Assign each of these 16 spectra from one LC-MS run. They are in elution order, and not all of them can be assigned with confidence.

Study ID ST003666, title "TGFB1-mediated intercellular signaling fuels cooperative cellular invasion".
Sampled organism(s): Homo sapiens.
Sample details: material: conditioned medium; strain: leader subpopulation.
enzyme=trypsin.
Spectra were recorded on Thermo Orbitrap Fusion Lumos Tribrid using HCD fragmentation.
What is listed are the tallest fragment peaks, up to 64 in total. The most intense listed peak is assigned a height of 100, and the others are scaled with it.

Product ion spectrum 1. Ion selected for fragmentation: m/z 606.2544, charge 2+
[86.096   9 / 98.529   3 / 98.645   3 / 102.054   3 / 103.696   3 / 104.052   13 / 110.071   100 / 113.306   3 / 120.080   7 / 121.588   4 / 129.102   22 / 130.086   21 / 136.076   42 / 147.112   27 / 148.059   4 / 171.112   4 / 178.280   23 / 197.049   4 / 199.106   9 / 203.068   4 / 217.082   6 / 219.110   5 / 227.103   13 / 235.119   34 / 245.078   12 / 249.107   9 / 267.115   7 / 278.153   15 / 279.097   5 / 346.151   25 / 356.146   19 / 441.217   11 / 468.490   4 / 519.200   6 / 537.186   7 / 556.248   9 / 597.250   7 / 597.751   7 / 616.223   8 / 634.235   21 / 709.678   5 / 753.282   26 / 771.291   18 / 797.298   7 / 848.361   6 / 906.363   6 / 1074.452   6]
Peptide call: HPEEYDYMK (confidence 99%)
Assigned peaks: {"y1": 147.112, "y2": 278.153, "y3": 441.217, "y4": 556.248, "y6": 848.361, "y8": 1074.452, "b2": 235.119, "b6": 771.291, "y1-H2O": 129.102, "y1-NH3": 130.086, "b3-H2O": 346.151, "b6-H2O": 753.282, "precursor-H2O++": 597.250, "precursor-NH3++": 597.751, "internal-PE-CO": 199.106, "internal-PE": 227.103, "internal-YD": 279.097, "internal-PEE": 356.146, "internal-EEYD": 537.186, "internal-PEEYD": 634.235, "internal-PEEYDY": 797.298, "imm. E": 102.054, "imm. M": 104.052, "imm. H": 110.071, "imm. Y": 136.076}

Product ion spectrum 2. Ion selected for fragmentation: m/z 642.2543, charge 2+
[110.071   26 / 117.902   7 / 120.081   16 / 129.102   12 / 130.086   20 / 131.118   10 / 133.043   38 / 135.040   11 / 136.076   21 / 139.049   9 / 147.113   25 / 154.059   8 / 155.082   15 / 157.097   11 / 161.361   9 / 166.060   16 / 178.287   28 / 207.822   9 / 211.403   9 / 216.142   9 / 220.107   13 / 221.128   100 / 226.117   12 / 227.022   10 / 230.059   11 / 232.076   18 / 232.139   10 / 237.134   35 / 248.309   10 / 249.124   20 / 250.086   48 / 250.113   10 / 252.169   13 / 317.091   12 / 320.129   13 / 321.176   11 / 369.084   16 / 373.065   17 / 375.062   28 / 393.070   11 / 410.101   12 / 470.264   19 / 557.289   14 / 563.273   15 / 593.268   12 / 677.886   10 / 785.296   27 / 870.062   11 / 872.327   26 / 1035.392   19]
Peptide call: TFYSC(cys)TTEGR (confidence 90%)
Assigned peaks: {"y2": 232.139, "y5": 563.273, "y6": 785.296, "y7": 872.327, "y8": 1035.392, "b2": 249.124, "a2": 221.128, "imm. F": 120.081, "imm. Y": 136.076}

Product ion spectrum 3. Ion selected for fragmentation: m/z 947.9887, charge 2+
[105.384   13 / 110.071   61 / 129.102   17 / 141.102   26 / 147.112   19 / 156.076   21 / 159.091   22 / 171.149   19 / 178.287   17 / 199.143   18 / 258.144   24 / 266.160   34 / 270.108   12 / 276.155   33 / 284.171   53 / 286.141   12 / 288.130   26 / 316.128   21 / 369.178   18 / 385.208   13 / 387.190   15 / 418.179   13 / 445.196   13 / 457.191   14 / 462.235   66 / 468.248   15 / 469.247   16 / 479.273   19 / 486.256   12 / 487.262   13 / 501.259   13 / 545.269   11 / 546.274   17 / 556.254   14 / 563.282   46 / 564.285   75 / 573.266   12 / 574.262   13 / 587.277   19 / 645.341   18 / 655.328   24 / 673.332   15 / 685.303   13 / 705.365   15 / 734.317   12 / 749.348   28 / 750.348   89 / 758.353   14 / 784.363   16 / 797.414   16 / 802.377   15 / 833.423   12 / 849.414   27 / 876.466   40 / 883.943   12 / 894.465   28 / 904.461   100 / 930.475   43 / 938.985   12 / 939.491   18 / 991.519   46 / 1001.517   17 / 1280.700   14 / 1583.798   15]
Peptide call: APPGRPEAQPPPLSSEHK (confidence 85%); or anything else (confidence 15%)
Assigned peaks: {"y1": 147.112, "y2": 284.171, "y5": 587.277, "y7": 797.414, "y8": 894.465, "y9": 991.519, "b5": 479.273, "b7": 705.365, "b9": 904.461, "b10": 1001.517, "b10++": 501.259, "y1-H2O": 129.102, "y2-H2O": 266.160, "y9-H2O++": 487.262, "a2": 141.102, "a9": 876.466, "precursor-H2O++": 938.985, "internal-PLSS": 385.208, "imm. H": 110.071, "precursor-H2O++ isotope": 939.491}

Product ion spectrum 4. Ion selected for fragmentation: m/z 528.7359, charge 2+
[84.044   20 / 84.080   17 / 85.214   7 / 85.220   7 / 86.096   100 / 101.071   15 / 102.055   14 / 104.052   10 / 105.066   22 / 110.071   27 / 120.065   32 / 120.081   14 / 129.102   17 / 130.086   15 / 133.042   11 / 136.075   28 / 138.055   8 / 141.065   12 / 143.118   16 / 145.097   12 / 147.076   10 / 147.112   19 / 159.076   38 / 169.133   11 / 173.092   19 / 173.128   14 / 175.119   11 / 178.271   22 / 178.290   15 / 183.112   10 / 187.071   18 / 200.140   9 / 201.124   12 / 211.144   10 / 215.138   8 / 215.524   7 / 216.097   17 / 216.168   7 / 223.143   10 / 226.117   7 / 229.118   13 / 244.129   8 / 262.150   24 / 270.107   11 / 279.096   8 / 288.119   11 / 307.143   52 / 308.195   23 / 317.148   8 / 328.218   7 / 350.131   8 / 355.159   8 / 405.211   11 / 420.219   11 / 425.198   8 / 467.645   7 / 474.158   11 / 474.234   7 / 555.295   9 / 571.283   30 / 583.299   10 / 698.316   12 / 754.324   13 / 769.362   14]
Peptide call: DATADYIC(cam)K (confidence 99%)
Assigned peaks: {"y1": 147.112, "y2": 307.143, "y5": 698.316, "y6": 769.362, "b2": 187.071, "b3": 288.119, "y1-H2O": 129.102, "y1-NH3": 130.086, "b3-H2O": 270.107, "a2": 159.076, "internal-ATA-H2O": 226.117, "internal-ATA": 244.129, "internal-ADY": 350.131, "imm. K-NH3": 84.080, "imm. L/I": 86.096, "imm. C(cam)": 133.042, "imm. Y": 136.075}

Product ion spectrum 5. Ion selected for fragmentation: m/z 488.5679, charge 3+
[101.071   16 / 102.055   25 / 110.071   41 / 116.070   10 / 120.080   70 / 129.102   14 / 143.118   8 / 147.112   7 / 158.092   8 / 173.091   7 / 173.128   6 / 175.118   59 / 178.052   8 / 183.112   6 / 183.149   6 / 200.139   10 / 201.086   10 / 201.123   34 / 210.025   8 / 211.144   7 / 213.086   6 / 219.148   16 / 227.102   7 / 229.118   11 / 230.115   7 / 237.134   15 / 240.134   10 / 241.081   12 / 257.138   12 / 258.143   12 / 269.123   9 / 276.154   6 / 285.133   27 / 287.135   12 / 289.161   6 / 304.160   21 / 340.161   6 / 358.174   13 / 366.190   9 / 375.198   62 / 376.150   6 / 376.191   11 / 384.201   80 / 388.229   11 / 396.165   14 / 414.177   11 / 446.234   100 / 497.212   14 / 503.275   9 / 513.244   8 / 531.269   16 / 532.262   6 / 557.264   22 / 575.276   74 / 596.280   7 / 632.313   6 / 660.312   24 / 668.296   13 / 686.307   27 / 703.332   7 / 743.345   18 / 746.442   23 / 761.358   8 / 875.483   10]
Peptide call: FVHFETQEAAER (confidence 99%)
Assigned peaks: {"y1": 175.118, "y2": 304.160, "y3": 375.198, "y4": 446.234, "y5": 575.276, "y6": 703.332, "b3": 384.201, "b4": 531.269, "b5": 660.312, "b6": 761.358, "y1-NH3": 158.092, "y2-NH3": 287.135, "y3-NH3": 358.174, "y5-H2O": 557.264, "y6-NH3": 686.307, "b3-H2O": 366.190, "b6-H2O": 743.345, "a2": 219.148, "a4": 503.275, "a5": 632.313, "internal-EA-CO": 173.091, "internal-EA": 201.086, "internal-VH": 237.134, "internal-HF-CO": 257.138, "internal-HF": 285.133, "internal-HFE-H2O": 396.165, "internal-HFE": 414.177, "internal-VHFE": 513.244, "imm. Q": 101.071, "imm. E": 102.055, "imm. H": 110.071, "imm. F": 120.080}

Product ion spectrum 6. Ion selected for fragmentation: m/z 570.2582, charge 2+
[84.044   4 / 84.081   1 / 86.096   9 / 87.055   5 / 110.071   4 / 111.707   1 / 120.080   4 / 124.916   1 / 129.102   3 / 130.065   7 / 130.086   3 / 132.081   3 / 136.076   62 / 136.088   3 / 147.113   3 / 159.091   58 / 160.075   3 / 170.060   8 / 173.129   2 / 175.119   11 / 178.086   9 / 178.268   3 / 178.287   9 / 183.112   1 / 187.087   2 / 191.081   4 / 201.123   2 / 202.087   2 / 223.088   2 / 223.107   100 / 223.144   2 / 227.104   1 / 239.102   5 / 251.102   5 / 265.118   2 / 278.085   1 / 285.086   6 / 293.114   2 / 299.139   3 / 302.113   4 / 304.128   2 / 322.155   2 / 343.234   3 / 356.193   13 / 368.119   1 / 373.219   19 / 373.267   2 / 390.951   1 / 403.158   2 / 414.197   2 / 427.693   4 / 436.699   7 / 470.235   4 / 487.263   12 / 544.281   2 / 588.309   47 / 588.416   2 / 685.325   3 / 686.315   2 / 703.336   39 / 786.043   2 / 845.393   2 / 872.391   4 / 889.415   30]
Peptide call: SYWDTNPTR (confidence 99%)
Assigned peaks: {"y1": 175.119, "y3": 373.219, "y4": 487.263, "y5": 588.309, "y6": 703.336, "y7": 889.415, "b2": 251.102, "y3-NH3": 356.193, "y4-NH3": 470.235, "y6-H2O": 685.325, "y6-NH3": 686.315, "y7-NH3": 872.391, "y7-NH3++": 436.699, "a2": 223.107, "internal-WD": 302.113, "internal-WDT": 403.158, "internal-TNPT": 414.197, "imm. N": 87.055, "imm. Y": 136.076, "imm. W": 159.091}

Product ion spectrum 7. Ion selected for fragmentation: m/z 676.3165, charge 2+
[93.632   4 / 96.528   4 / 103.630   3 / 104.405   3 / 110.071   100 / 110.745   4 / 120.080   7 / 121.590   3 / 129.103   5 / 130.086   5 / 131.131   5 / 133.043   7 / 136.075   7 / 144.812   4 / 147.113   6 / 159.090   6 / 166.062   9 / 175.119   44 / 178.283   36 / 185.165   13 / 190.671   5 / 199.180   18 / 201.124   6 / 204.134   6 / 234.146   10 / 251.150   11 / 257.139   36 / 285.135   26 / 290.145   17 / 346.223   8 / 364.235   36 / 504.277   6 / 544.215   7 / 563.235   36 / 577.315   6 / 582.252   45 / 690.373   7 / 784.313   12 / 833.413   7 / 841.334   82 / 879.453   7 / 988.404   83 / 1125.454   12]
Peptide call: IIHFGSDYEDR (confidence 99%)
Assigned peaks: {"y1": 175.119, "y2": 290.145, "y4": 582.252, "y6": 784.313, "y7": 841.334, "y8": 988.404, "y9": 1125.454, "y9++": 563.235, "b3": 364.235, "b3-H2O": 346.223, "a2": 199.180, "internal-IH": 251.150, "internal-HF-CO": 257.139, "internal-HF": 285.135, "imm. H": 110.071, "imm. F": 120.080, "imm. Y": 136.075}

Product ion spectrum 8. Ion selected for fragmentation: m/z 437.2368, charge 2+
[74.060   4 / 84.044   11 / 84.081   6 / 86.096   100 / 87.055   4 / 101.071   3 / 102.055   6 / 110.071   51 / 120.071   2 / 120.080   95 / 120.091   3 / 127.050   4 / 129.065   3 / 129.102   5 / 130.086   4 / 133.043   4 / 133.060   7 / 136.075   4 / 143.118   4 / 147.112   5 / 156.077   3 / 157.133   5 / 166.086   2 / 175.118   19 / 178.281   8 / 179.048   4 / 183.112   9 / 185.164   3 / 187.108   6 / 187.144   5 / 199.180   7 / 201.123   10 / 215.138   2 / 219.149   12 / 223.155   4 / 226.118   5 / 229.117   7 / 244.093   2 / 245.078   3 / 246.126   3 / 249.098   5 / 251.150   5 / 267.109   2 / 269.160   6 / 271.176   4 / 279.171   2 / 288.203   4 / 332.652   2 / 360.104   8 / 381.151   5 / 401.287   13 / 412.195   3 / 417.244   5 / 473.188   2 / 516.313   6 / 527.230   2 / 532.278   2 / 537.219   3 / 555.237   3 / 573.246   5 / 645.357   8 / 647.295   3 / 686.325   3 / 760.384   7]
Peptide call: LDEDLIR (confidence 99%)
Assigned peaks: {"y1": 175.118, "y2": 288.203, "y3": 401.287, "y4": 516.313, "y5": 645.357, "y6": 760.384, "b2": 229.117, "b4": 473.188, "y2-NH3": 271.176, "a2": 201.123, "internal-DED": 360.104, "imm. E-H2O": 84.044, "imm. L/I": 86.096, "imm. E": 102.055}

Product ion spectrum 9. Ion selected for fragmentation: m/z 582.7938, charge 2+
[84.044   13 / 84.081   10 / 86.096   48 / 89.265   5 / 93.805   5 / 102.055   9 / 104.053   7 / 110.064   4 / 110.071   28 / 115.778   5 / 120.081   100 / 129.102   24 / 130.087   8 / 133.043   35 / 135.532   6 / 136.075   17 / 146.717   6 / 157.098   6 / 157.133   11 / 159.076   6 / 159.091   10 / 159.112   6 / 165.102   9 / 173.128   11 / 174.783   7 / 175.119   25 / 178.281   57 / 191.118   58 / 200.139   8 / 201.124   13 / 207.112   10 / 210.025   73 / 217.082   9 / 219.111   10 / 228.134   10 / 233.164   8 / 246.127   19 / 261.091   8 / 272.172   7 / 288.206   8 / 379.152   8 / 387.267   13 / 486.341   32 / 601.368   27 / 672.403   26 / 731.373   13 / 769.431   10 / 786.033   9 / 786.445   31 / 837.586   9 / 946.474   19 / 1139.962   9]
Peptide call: AFC(cam)NADVVIR (confidence 99%)
Assigned peaks: {"y1": 175.119, "y2": 288.206, "y3": 387.267, "y4": 486.341, "y5": 601.368, "y6": 672.403, "y7": 786.445, "y8": 946.474, "b2": 219.111, "y7-NH3": 769.431, "a2": 191.118, "imm. L/I": 86.096, "imm. F": 120.081, "imm. C(cam)": 133.043}

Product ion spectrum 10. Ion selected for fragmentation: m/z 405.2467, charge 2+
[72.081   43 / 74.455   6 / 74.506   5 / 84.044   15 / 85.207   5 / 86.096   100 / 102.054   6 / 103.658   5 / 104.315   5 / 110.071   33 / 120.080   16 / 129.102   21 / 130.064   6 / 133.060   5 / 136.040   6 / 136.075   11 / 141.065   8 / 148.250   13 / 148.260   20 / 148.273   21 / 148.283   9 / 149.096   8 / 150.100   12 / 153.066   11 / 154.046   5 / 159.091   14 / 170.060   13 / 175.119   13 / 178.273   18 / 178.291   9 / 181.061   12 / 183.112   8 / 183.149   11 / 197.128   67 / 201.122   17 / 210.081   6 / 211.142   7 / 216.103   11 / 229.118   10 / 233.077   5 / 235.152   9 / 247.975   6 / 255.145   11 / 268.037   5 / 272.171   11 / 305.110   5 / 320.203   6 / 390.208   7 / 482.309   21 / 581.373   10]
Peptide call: IDVPIPR (confidence 40%); or anything else (confidence 60%)
Assigned peaks: {"y1": 175.119, "y2": 272.171, "y4": 482.309, "y5": 581.373, "b2": 229.118, "y2-NH3": 255.145, "a2": 201.122, "imm. V": 72.081, "imm. L/I": 86.096}

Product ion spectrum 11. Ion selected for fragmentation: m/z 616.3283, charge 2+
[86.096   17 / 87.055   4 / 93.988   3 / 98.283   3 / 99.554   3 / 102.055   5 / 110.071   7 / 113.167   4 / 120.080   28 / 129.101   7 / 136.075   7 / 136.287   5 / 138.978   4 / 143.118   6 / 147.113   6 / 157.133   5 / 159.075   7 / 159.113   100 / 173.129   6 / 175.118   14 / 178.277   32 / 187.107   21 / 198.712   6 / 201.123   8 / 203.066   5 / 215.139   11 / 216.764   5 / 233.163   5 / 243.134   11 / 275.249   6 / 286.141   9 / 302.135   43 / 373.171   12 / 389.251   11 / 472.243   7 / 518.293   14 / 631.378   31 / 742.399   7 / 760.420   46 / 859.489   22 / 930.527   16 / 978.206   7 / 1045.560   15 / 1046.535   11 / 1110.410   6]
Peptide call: SVDAVEIETLR (confidence 99%)
Assigned peaks: {"y1": 175.118, "y3": 389.251, "y4": 518.293, "y5": 631.378, "y6": 760.420, "y7": 859.489, "y8": 930.527, "y9": 1045.560, "b2": 187.107, "b3": 302.135, "b4": 373.171, "b5": 472.243, "a2": 159.113, "internal-TL": 215.139, "internal-EI": 243.134, "internal-VDA": 286.141, "imm. L/I": 86.096, "imm. E": 102.055}

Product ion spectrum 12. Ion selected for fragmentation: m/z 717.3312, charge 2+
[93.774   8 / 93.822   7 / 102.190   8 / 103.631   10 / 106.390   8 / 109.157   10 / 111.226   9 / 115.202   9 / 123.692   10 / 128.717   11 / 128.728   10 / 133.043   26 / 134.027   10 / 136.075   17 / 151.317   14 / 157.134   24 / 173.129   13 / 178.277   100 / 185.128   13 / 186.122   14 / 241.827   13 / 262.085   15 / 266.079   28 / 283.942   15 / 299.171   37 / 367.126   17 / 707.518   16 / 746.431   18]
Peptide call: ALNVEPDGTGLTC(cam)S (confidence 65%); or anything else (confidence 35%)
Assigned peaks: {"y2": 266.079, "y3": 367.126, "b2": 185.128, "b3": 299.171, "a2": 157.134, "imm. C(cam)": 133.043}

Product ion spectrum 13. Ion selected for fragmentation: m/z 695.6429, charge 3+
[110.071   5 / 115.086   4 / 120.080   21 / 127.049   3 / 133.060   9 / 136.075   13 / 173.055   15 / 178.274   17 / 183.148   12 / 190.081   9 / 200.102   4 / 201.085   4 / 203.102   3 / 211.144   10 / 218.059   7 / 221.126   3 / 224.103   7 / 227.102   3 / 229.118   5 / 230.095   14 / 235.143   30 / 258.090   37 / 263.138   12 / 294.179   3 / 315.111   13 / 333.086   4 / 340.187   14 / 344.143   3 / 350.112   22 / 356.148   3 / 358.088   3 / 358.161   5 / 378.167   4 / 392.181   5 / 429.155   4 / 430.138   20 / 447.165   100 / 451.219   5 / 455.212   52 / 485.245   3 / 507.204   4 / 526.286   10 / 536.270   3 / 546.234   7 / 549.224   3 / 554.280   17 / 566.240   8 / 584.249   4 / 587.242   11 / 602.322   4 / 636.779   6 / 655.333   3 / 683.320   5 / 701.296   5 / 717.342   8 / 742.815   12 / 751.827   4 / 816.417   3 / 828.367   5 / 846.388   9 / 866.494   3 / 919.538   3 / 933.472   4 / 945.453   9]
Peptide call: PEEVHHGEEEVETFAFQA (confidence 75%); or anything else (confidence 25%)
Assigned peaks: {"b2": 227.102, "b3": 356.148, "b4": 455.212, "b10++": 587.242, "b11++": 636.779, "b12++": 701.296, "b13++": 751.827, "y2-H2O": 200.102, "y2-NH3": 201.085, "b13-H2O++": 742.815, "imm. H": 110.071, "imm. F": 120.080}

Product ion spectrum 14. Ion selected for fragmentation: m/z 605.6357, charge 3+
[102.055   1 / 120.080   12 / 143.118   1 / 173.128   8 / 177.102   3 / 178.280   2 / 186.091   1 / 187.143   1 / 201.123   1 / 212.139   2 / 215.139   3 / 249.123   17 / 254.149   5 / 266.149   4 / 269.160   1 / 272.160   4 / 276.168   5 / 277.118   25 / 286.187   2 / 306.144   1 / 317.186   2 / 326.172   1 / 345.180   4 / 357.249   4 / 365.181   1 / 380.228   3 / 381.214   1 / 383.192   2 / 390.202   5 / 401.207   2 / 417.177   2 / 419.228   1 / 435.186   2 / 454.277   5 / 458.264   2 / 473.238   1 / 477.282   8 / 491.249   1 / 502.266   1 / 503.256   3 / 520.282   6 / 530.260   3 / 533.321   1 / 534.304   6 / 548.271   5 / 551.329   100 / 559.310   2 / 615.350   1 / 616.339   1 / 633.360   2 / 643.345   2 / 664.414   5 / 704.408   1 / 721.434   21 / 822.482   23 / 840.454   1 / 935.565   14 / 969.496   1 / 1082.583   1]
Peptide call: SIEMNGTLEDQLSHLK (confidence 75%); or anything else (confidence 25%)
Assigned peaks: {"y7": 840.454, "y8": 969.496, "y9": 1082.583, "b2": 201.123, "y3-NH3": 380.228, "a2": 173.128, "imm. E": 102.055}

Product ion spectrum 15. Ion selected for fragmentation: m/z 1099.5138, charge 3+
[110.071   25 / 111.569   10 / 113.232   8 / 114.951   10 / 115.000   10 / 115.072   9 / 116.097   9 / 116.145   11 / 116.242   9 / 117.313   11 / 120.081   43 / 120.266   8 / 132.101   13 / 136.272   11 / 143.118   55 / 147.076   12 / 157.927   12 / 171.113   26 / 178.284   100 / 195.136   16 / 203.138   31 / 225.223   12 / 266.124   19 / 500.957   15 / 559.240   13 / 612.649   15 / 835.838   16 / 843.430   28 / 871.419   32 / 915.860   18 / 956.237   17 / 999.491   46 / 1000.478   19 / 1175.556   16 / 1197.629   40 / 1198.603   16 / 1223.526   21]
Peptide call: GILGYTEHQVVSSDFNSDTHSSTFDAGAGIAL (confidence 60%); or anything else (confidence 40%)
Assigned peaks: {"y1": 132.101, "y2": 203.138, "b2": 171.113, "b8": 871.419, "b9": 999.491, "b11": 1197.629, "b23-NH3++": 1223.526, "a2": 143.118, "a8": 843.430, "internal-HQ": 266.124, "imm. H": 110.071, "imm. F": 120.081}

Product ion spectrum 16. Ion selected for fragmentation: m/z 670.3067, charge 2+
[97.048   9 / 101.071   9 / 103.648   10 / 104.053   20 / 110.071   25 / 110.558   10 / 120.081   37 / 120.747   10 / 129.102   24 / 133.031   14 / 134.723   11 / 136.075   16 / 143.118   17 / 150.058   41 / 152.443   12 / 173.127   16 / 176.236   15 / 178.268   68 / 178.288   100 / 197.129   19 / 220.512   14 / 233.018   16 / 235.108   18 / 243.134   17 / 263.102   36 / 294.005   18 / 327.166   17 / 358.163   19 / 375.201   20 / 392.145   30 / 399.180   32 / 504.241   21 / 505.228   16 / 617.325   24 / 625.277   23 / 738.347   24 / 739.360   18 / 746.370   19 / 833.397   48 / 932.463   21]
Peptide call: FDEILEASDGIM (confidence 75%); or anything else (confidence 25%)
Assigned peaks: {"y1": 150.058, "b2": 263.102, "b3": 392.145, "b4": 505.228, "a2": 235.108, "internal-DEI": 358.163, "imm. M": 104.053, "imm. F": 120.081}